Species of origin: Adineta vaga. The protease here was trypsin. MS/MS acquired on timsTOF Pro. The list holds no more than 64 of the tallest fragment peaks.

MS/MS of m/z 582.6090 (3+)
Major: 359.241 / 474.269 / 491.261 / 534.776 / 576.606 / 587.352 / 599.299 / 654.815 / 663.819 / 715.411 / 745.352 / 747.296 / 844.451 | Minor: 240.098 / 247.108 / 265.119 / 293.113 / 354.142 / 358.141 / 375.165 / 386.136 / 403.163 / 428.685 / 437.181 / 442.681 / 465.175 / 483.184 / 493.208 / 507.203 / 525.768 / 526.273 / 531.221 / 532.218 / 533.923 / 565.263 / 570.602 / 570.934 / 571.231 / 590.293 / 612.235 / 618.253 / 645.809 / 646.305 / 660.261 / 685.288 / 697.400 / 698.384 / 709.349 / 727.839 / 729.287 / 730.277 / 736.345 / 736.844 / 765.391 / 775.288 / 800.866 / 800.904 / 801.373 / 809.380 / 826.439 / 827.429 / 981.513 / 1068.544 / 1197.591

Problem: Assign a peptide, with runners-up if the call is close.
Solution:
1. QQYEESHEQIDALR (prob. 0.99)

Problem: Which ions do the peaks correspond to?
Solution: 576.606 parent-H2O+++; 745.352 y12++; 844.451 y7; 715.411 y6; 663.819 y11++; 587.352 y5; 474.269 y4; 534.776 y9++; 359.241 y3; 654.815 y11-H2O++; 599.299 y10++; 491.261 y8++; 747.296 b6-H2O; 590.293 y10-H2O++; 801.373 y13-NH3++ isotope; 507.203 b8-H2O++; 800.866 y13-NH3++; 660.261 b5-H2O; 698.384 y6-NH3; 571.231 b9-H2O++; 981.513 y8; 827.429 y7-NH3; 442.681 b7-H2O++; 293.113 internal YE; 736.844 y12-NH3++; 240.098 b2-NH3; 1068.544 y9; 736.345 y12-H2O++; 826.439 y7-H2O; 403.163 b3-NH3; 809.380 y13++; 685.288 b11-H2O++; 354.142 internal ESH; 1197.591 y10; 483.184 internal EESH; 265.119 internal YE-CO; 526.273 y9-H2O++ isotope; 697.400 y6-H2O; 525.768 y9-H2O++; 531.221 b4-H2O

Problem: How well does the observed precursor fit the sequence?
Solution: The calculated m/z equals 582.6078; accordingly, the error equals +2.0 ppm.

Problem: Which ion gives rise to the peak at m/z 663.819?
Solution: m/z 663.819 is labelled y11++, which refers to the last 11 residues (EESHEQIDALR), charge 2+.

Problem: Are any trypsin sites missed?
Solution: None present.

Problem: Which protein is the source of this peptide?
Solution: Myosin heavy chain (EDS130_LOCUS17796, A0A814KYG7, Adineta ricciae), residues 1836 to 1849 (shared; other genes: 12).